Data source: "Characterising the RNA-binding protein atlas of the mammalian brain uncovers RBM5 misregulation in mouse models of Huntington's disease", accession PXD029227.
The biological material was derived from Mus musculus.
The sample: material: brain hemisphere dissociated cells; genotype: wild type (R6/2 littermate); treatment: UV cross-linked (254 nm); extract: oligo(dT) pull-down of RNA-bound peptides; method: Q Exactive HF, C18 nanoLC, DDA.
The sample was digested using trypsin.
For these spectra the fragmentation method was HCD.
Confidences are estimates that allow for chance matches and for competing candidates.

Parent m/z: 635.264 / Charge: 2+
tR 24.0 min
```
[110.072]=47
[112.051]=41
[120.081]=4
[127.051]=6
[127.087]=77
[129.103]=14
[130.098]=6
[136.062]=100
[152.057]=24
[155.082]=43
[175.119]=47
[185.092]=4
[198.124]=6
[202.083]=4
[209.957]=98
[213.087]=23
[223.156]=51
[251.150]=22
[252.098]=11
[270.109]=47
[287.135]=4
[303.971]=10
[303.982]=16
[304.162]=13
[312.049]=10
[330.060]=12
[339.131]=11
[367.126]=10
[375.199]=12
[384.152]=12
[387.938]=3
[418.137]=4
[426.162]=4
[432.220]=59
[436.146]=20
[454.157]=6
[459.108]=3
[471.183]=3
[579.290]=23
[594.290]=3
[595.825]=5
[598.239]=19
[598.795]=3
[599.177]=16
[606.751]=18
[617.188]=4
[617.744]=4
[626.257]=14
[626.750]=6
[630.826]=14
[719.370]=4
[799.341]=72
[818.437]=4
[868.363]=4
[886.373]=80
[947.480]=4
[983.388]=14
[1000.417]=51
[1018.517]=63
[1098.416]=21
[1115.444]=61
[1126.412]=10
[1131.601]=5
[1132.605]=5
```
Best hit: GPDNSM[Dioxidation]GFGAER
Confidence: 90%
Could also be: none in contention
PTMs: dioxidation on M6 | Molecular formula: C50H76N16O21S | Theoretical neutral mass: 1268.5092 Da | Backbone bonds with an ion: 10 of 11 | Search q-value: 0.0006 | Order taken from the database: M6-G7
Peak identities: y(1) = 175.119 | y(2) = 304.162 | y(3) = 375.199 | y(4) = 432.220 | y(5) = 579.290 | y(7) = 799.341 | y(8) = 886.373 | y(9) = 1000.417 | y(10) = 1115.444 | y(11)^2 = 606.751 | b(2) = 155.082 | b(3) = 270.109 | b(4) = 384.152 | b(5) = 471.183 | y(2)-NH3 = 287.135 | y(8)-H2O = 868.363 | y(9)-NH3 = 983.388 | y(10)-NH3 = 1098.416 | y(11)-NH3^2 = 598.239 | b(3)-H2O = 252.098 | b(4)-NH3 = 367.126 | b(5)-NH3 = 454.157 | b(6)-NH3 = 617.188 | a(2) = 127.087 | precursor-H2O^2 = 626.257 | precursor-NH3^2 = 626.750 | int. PD-CO = 185.092 | int. NS = 202.083 | int. PD = 213.087 | F immonium = 120.081